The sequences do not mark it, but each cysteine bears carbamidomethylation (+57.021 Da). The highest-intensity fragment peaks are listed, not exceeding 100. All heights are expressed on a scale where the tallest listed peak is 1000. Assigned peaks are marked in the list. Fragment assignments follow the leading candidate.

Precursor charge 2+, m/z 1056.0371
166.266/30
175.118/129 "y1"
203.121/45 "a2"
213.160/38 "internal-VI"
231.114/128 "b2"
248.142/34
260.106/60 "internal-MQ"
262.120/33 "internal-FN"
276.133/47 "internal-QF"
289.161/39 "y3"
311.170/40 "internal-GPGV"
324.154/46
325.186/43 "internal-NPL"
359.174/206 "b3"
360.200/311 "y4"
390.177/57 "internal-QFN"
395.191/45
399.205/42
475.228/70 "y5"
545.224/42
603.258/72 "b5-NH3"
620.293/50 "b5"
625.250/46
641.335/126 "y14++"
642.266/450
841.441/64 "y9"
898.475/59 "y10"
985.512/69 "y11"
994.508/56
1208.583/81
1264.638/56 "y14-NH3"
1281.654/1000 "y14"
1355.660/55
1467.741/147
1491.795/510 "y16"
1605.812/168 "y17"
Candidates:
  VMQFNPLPQASGPGVIDAGGR (prob. 0.99)
Modifications: none | Chemical formula: C92H147N27O28S | Monoisotopic mass: 2110.0630 Da | Precursor error: -1.6 ppm | Bonds covered: 12 of 20 | Protein: Transcription-repair-coupling factor (mfd, Q5LRQ1) | Location: 327-347 | Precursor neutral mass: 2110.060 Da

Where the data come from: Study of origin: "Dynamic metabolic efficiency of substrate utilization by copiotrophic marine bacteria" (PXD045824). The study's record names Alteromonas macleodii and Ruegeria pomeroyi DSS-3. Digestion: trypsin. Note that the instrument was Orbitrap Fusion.